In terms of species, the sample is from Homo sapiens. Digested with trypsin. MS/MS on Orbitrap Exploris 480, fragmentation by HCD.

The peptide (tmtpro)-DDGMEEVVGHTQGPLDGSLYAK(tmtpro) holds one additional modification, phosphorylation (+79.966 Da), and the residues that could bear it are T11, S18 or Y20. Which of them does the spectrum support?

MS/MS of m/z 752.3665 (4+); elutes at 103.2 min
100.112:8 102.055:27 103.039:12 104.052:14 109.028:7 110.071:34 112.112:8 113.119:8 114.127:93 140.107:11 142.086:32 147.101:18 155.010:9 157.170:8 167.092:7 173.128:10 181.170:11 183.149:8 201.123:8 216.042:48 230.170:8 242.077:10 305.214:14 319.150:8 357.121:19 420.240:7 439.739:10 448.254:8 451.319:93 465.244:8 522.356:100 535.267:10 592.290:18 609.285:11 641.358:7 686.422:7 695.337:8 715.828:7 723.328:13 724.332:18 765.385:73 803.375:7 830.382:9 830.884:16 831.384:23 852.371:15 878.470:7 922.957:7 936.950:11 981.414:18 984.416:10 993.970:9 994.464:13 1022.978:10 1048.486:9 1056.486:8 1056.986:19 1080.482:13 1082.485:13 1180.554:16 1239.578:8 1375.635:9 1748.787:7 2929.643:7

Take y4++ at 439.739, y3+ at 765.385 and y4+ at 878.470: this evidence fits Y20 and not S18. The ions y4++ at 439.739, y3+ at 765.385 and b13++ at 830.382 fit Y20 and not T11. The modification sits at Y20, so the peptide is (tmtpro)-DDGMEEVVGHTQGPLDGSLY(ph)AK(tmtpro).

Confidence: 0.99
Annotation:
ion	m/z
imm(E)	102.06
imm(M)	104.05
imm(H)	110.07
int SL-CO	173.13
int SL	201.12
imm(Y(ph))	216.04
cleaved tag	305.21
int LY(ph)	357.12
b1+	420.24
y4++	439.74
y1+	451.32
y2+	522.36
b2+	535.27
b3+	592.29
a4+	695.34
b4+	723.33
y3+	765.39
b13++	830.38
b13++ 13C	830.88
b13++ 13C2	831.38
b5+	852.37
y4+	878.47
b6+	981.41
b18-NH3++	1056.49
b18-NH3++ 13C	1056.99
b7+	1080.48